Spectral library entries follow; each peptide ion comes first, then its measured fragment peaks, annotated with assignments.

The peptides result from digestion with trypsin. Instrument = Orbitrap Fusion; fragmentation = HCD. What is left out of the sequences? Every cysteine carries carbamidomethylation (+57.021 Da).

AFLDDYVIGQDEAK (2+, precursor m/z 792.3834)
136.075:100% <Y immonium>
143.118:17%
147.112:42% <y1>
157.133:41%
159.091:40%
169.133:15%
173.128:16%
173.458:23%
173.468:19%
175.118:25%
183.112:12%
183.149:28%
185.092:15%
185.128:24%
185.164:50%
187.143:17%
191.117:48% <a2>
197.128:31%
199.180:15%
201.123:45% <y2-NH3>
211.144:13%
212.102:13%
213.159:34%
215.139:32%
217.082:13%
218.149:17% <y2>
219.112:31% <b2>
219.149:46%
227.102:17%
228.134:14%
229.118:21%
233.129:15%
234.145:13%
237.123:23%
242.149:30%
243.134:18%
245.076:13%
247.144:18%
249.159:17%
261.124:12%
265.118:16%
310.176:15%
310.212:18%
327.240:13%
441.245:13%
505.243:18%
647.299:45% <y6>
658.339:26%
726.392:15%
757.409:14%
760.384:38% <y7>
794.408:19%
839.475:24%
840.479:26%
856.475:15%
859.448:13% <y8>
881.486:39%
911.415:21%
913.404:13%
1022.516:14% <y9>
1113.588:18%
1253.575:13%
1334.662:18%
1365.642:12% <y12>
How sure: 0.99

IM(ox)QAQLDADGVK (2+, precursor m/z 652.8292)
120.081:25%
126.091:26%
129.066:15%
129.102:90% <y1-H2O>
130.086:38% <y1-NH3>
131.081:23%
136.076:60%
147.113:71% <y1>
159.076:18%
159.091:17%
159.113:32%
166.061:16%
169.097:26%
169.133:23%
173.092:14%
173.128:25%
173.459:28%
173.468:14%
175.119:34%
180.102:87%
185.092:15%
185.165:100%
186.087:17%
186.123:13%
187.071:17%
187.107:42%
187.144:23%
197.128:27% <b2-CH4SO>
201.087:14%
201.123:24%
204.134:54%
209.140:18%
213.160:24%
215.139:14%
220.108:18%
237.135:48%
240.134:30%
246.181:16% <y2>
258.145:15%
259.152:14%
261.127:38% <b2>
270.145:36%
272.172:22%
276.101:13%
303.203:23% <y3>
315.167:14%
319.161:29%
336.204:13%
418.230:24% <y4>
489.268:20% <y5>
519.278:18%
604.293:24% <y6>
703.313:24%
717.380:27% <y7>
845.437:21% <y8>
847.424:17%
889.394:28%
916.474:37% <y9>
918.457:13%
948.464:14%
1027.509:27% <y10-NH3>
1032.488:15%
1044.534:30% <y10>
1092.518:69%
How sure: 0.99

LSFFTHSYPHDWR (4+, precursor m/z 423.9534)
143.118:33%
145.097:9%
147.113:22%
159.092:9% <W immonium>
167.081:10%
171.113:9%
173.128:32% <a2>
175.119:32% <y1>
177.102:28%
185.165:9%
187.144:14%
195.076:21%
197.128:17%
199.180:11%
200.139:25%
201.123:28% <b2>
207.112:100%
213.087:17%
215.139:32%
220.156:7%
223.155:9%
225.098:9%
225.123:7%
226.155:7%
228.134:12%
231.097:12%
235.107:17%
239.113:22%
241.081:24%
244.165:37%
251.150:28%
261.157:13%
267.149:17%
285.155:13%
288.203:27%
294.181:9%
294.223:11%
355.671:12% <y5++>
357.249:14%
361.198:93% <y2>
364.234:25%
367.218:12%
401.286:38%
407.307:17%
417.763:11%
476.224:13% <y3>
478.276:11%
494.307:16%
514.370:12%
549.248:8% <y8++>
549.749:10% <y8++ isotope>
559.324:7%
591.359:11%
601.401:40%
607.389:16%
607.427:9%
613.282:9% <y4>
617.375:7%
637.353:10%
710.335:35% <y5>
834.516:12%
873.396:13% <y6>
960.427:23% <y7>
966.446:7%
How sure: 0.99

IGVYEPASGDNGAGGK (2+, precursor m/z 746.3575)
129.102:17% <y1-H2O>
130.086:6% <y1-NH3>
136.075:13% <Y immonium>
138.055:3%
147.112:10% <y1>
171.112:5% <b2>
173.128:3%
173.461:15%
175.118:5%
185.128:3%
197.128:2%
198.087:4%
199.180:4%
201.087:3%
201.123:5%
203.103:5%
204.086:3%
215.138:3%
225.159:4%
227.175:2%
235.119:3%
235.143:3%
240.134:3%
242.150:3%
244.166:2%
245.095:26%
258.144:4%
260.197:3%
261.155:3% <y3>
265.118:3%
270.181:6% <b3>
275.171:3%
293.113:11%
297.155:3%
302.171:4%
316.168:2%
320.160:5% <int. GVY>
344.163:22%
373.208:8%
389.215:3% <y5>
412.218:12%
415.200:4%
449.203:3% <int. GVYE>
459.190:6%
465.716:6% <y11++>
476.216:100%
483.257:3%
503.256:4% <y6>
516.247:3%
547.253:12%
587.321:3%
611.325:3%
615.316:8%
675.305:4% <y8>
744.459:4%
762.339:6% <y9>
833.374:3% <y10>
913.402:3% <y11-NH3>
930.425:37% <y11>
939.452:3%
1041.454:4% <y12-H2O>
1059.468:4% <y12>
1157.535:4%
1222.529:5% <y13>
How sure: 0.99

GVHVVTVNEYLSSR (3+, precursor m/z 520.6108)
136.076:56% <Y immonium>
143.118:14%
147.113:28%
149.045:13%
157.097:17% <b2>
158.092:20% <y1-NH3>
173.464:11%
175.119:26% <y1>
185.165:49%
186.087:11%
186.123:10%
199.180:40%
201.123:27%
204.134:27%
209.139:11%
213.160:20%
215.139:11%
227.175:14%
233.165:11%
237.135:15%
238.118:20%
244.165:25%
281.051:27%
286.139:10%
288.203:100%
294.156:10% <b3>
298.097:10%
299.062:38%
305.182:20%
349.183:35% <y3>
363.237:13%
385.187:27%
393.224:14% <b4>
415.037:17%
462.267:49% <y4>
492.293:11% <b5>
497.751:13%
512.582:11%
518.252:10%
548.250:19%
559.308:15%
575.332:17% <b6-H2O>
577.765:15%
593.340:15% <b6>
597.244:12%
625.330:30% <y5>
629.325:79%
674.398:13% <b7-H2O>
710.329:11%
721.371:17%
727.340:53%
729.450:15%
744.351:27%
754.372:11% <y6>
757.456:14%
814.466:38%
825.355:20%
828.492:74%
843.502:12%
857.435:20%
858.491:21%
939.511:11%
994.492:18%
1166.474:14%
How sure: 0.99